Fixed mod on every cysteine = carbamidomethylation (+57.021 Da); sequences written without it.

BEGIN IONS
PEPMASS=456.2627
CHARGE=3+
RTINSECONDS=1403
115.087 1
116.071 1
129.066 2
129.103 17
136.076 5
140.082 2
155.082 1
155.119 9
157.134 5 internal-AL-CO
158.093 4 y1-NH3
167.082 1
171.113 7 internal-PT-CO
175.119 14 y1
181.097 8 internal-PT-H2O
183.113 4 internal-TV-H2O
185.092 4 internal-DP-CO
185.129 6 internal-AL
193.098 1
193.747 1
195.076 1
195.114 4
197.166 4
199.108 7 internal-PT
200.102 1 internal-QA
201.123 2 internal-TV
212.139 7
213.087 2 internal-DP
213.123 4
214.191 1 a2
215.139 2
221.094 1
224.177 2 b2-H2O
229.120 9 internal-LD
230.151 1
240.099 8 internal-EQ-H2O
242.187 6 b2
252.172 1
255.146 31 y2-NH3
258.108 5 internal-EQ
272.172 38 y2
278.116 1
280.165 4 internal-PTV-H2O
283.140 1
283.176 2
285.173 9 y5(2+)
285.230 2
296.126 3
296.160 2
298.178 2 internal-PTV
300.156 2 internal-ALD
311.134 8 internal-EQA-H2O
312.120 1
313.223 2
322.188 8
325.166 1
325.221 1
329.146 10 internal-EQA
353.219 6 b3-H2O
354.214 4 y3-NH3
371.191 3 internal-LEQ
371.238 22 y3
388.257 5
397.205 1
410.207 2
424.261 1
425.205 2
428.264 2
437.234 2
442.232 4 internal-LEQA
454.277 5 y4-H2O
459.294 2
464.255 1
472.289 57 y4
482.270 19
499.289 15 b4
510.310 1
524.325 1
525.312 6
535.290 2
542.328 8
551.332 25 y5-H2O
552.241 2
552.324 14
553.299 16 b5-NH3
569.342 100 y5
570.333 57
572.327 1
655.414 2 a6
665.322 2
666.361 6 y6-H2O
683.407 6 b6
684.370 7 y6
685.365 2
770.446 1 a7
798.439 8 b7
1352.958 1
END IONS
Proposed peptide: KLEQALDPTVPR
Confidence: secure, 99%
PTMs: none | Chemical formula: C60H103N17O19 | Protein match: FAD-binding PCMH-type domain-containing protein (SMACR_07193, A0A8S8ZNW0) | Protein positions: 68-79 | Taxon: Sordaria macrospora | Neutral mass: 1365.766 Da | Order not shown by the fragments: K1-L2, E3-Q4, A5-L6

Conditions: Source species: Sordaria macrospora. The sample: genotype: wild type; medium: SWG medium. Digestion protease: trypsin. Instrument: Q Exactive HF, HCD.